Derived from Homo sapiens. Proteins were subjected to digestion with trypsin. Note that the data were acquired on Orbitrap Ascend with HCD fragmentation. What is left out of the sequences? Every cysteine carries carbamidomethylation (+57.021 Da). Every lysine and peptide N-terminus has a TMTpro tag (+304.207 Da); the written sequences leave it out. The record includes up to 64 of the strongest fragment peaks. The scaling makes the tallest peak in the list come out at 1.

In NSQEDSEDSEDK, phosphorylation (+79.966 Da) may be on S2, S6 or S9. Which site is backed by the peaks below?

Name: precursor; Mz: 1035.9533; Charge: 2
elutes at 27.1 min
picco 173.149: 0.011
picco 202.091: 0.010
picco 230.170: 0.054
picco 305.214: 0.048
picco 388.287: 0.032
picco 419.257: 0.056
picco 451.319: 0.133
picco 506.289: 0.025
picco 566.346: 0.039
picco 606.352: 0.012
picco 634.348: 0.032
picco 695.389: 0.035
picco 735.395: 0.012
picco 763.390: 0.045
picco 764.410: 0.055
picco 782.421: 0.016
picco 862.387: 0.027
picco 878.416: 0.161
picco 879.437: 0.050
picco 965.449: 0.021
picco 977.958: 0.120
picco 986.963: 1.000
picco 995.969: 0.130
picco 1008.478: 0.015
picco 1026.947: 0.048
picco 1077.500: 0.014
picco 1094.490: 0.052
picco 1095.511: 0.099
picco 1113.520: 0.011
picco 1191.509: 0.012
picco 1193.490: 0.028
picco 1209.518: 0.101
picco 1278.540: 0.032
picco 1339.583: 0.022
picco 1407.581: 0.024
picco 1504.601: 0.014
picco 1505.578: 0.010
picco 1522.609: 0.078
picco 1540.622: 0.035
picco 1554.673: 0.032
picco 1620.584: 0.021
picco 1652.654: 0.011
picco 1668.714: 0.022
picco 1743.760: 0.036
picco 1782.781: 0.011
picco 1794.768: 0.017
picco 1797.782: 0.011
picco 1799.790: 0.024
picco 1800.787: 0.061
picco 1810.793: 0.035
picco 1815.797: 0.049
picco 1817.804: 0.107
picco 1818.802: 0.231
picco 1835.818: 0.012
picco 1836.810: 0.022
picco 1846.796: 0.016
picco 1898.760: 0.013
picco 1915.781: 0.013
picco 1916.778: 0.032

Modified at S9: NSQEDSEDS[Phospho]EDK. The observation of y4+ at 862.387, b7+ at 1094.490 and b8+ at 1209.518 is consistent with S9 and inconsistent with S6. Modification at S9 explains b5+ at 878.416, b7+ at 1094.490 and b8+ at 1209.518; modification at S2 does not.

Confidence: 99%
Explained peaks:
- y1+, 451.319
- y2+, 566.346
- y3+, 695.389
- y4+, 862.387
- y7+, 1193.490
- y11+, 1652.654
- b1+, 419.257
- b2+, 506.289
- b3+, 634.348
- b4+, 763.390
- b5+, 878.416
- b6+, 965.449
- b7+, 1094.490
- b8+, 1209.518
- b11+, 1620.584
- y4-H3PO4+, 764.410
- y5-H3PO4+, 879.437
- y6-H3PO4+, 1008.478
- y7-H3PO4+, 1095.511
- y9-H3PO4+, 1339.583
- y11-H3PO4+, 1554.673
- b8-H2O+, 1191.509
- b9-H3PO4+, 1278.540
- b10-H3PO4+, 1407.581
- b11-H3PO4+, 1522.609
- a3+, 606.352
- a4+, 735.395
- precursor-H3PO4++, 986.963
- precursor-H2O++, 1026.947
- tag ion, 305.214